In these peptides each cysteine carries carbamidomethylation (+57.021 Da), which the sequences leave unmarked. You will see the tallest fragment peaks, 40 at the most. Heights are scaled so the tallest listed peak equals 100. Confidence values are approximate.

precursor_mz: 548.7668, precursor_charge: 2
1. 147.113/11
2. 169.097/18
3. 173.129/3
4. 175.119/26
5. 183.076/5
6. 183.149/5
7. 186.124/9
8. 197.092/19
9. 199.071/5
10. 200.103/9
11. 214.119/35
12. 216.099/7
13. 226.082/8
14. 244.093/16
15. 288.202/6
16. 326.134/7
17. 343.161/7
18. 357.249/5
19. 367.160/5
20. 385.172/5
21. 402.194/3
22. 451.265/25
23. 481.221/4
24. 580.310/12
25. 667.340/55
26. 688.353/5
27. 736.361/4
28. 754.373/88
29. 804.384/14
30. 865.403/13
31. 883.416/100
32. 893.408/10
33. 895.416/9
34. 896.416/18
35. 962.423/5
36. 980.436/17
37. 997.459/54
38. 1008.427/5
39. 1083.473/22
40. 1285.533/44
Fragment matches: 175.119 [y1], 186.124 [a2], 197.092 [b2-NH3], 214.119 [b2], 216.099 [internal-NE-CO], 226.082 [internal-NE-H2O], 244.093 [internal-NE], 288.202 [y2], 326.134 [b3-NH3], 343.161 [b3], 451.265 [y3], 580.310 [y4], 667.340 [y5], 736.361 [y6-H2O], 754.373 [y6], 865.403 [y7-H2O], 883.416 [y7], 980.436 [y8-NH3], 997.459 [y8]
Likeliest peptide: VNESSEYLR (0.99)
Modified residues: none | Molecular formula: C46H73N13O18 | Intensity explained: 70% | Backbone bonds with an ion: 8 of 8 | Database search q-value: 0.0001 | Source protein: Clustered mitochondria protein homolog (clu-1, P34466) | Residues whose order the peaks leave open: none

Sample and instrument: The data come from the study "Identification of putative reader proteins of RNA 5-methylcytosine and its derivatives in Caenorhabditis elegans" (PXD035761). The sample derives from Caenorhabditis elegans. Sample details: material: whole worm lysate, RNA bait pulldown; time: gravid adult; medium: NGM plates with E. coli HB101. Peptides were generated by digestion with trypsin. MS instrument: Q Exactive. Charge deconvolution was applied to those fragments whose charge was readable.